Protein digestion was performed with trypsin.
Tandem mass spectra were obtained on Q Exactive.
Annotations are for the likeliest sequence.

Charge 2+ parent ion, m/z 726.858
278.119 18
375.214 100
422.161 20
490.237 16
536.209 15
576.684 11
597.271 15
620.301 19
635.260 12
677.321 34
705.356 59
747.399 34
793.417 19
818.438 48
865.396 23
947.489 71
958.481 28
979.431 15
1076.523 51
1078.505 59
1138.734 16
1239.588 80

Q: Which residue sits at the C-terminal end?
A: Lysine (K)

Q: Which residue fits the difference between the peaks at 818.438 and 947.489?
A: The spacing of 129.051 matches glutamate (E), whose residue mass is 129.043.

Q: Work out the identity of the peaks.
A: 375.214: y3, 490.237: y4, 620.301: y10(2+), 635.260: b5, 677.321: y11(2+), 705.356: y6, 818.438: y7, 947.489: y8, 1076.523: y9, 1078.505: b9, 1239.588: y10

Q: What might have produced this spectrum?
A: VNYEEISKDPMK [0.99]

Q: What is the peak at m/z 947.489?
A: At m/z 947.489: y8, corresponding to the last 8 residues (EISKDPMK), charge 1+.

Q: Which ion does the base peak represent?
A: m/z 375.214 = y3; the last 3 residues (PMK), charge 1+.